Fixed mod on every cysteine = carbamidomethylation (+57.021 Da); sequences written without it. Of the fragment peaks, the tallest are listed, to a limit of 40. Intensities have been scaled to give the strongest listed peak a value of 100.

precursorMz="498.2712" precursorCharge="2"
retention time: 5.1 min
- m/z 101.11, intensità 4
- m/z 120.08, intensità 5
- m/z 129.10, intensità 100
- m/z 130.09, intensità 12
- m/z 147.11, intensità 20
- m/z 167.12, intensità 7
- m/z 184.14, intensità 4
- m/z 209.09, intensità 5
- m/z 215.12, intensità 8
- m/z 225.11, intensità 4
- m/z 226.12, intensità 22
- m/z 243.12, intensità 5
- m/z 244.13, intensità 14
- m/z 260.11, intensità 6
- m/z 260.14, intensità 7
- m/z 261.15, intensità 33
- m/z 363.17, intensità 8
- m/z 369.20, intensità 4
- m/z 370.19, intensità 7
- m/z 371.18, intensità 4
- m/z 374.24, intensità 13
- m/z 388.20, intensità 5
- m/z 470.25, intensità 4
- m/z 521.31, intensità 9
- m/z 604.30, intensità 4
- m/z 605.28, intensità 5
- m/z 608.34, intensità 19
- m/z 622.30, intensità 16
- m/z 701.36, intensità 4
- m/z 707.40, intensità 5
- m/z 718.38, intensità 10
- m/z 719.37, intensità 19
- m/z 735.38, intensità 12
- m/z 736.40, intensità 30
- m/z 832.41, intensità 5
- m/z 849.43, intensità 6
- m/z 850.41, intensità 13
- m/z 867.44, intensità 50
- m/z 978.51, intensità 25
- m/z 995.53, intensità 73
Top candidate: KLGCYLNK [0.95]
Monoisotopic mass: 994.5270 Da
Bonds covered: 4 of 7
Observed mass: 994.528 Da
Fragment ions: 101.11 -> a1, 129.10 -> y1-H2O, 130.09 -> y1-NH3, 147.11 -> y1, 244.13 -> y2-NH3, 261.15 -> y2, 374.24 -> y3, 622.30 -> b5, 735.38 -> b6, 849.43 -> b7, 850.41 -> y7-NH3, 867.44 -> y7, 995.53 -> p

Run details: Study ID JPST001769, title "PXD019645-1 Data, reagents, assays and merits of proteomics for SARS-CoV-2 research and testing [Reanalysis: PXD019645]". Digest: trypsin. Measurements were performed with Orbitrap Fusion Lumos as the instrument.